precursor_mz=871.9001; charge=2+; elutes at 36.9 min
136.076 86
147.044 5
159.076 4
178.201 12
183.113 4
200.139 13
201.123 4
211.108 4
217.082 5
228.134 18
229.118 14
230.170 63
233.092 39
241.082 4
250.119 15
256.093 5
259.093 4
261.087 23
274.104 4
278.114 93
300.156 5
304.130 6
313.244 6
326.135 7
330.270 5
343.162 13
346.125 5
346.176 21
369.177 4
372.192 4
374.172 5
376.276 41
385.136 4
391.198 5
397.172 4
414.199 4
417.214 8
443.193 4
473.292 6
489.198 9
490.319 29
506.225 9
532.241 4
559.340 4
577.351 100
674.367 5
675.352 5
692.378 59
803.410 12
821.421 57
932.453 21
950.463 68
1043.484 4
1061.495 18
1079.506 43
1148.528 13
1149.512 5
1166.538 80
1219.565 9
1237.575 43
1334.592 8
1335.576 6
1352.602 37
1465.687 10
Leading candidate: YNLDASEEEDSNK[+229.1629]
Confidence: 99%
PTMs: a TMT 6/10/11-plex tag on K13
Theoretical neutral mass: 1741.7845 Da
Mass error: +0.6 ppm
Matched intensity: 88%
Bonds covered: 11 of 12
Order not fixed by the main ion series: Y1-N2
Peaks accounted for: 376.276 = y1, 490.319 = y2, 577.351 = y3, 692.378 = y4, 821.421 = y5, 950.463 = y6, 1079.506 = y7, 1166.538 = y8, 1237.575 = y9, 1352.602 = y10, 1465.687 = y11, 278.114 = b2, 391.198 = b3, 506.225 = b4, 473.292 = y2-NH3, 559.340 = y3-H2O, 674.367 = y4-H2O, 675.352 = y4-NH3, 803.410 = y5-H2O, 932.453 = y6-H2O, 1061.495 = y7-H2O, 1148.528 = y8-H2O, 1149.512 = y8-NH3, 1219.565 = y9-H2O, 1334.592 = y10-H2O, 1335.576 = y10-NH3, 261.087 = b2-NH3, 374.172 = b3-NH3, 489.198 = b4-NH3, 250.119 = a2, 159.076 = internal AS, 200.139 = internal NL-CO, 201.123 = internal LD-CO, 217.082 = internal SE, 228.134 = internal NL, 229.118 = internal LD, 241.082 = internal EE-H2O, 256.093 = internal DAS-H2O, 259.093 = internal EE, 274.104 = internal DAS, 300.156 = internal LDA, 343.162 = internal NLD, 346.125 = internal SEE, 414.199 = internal NLDA, 136.076 = immonium Y, 230.170 = whole tag

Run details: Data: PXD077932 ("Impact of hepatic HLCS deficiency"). Species sampled: Mus musculus. The sample: run type: fraction series; material: liver; genotype: Hlcs floxed; time: 24 h fasted; tmt mix: eGFP-injected control and iCre-injected Hlcs liver knockout; fraction: 21. The protein sample was treated with trypsin for digestion. Acquisition: HCD on Orbitrap Fusion Lumos.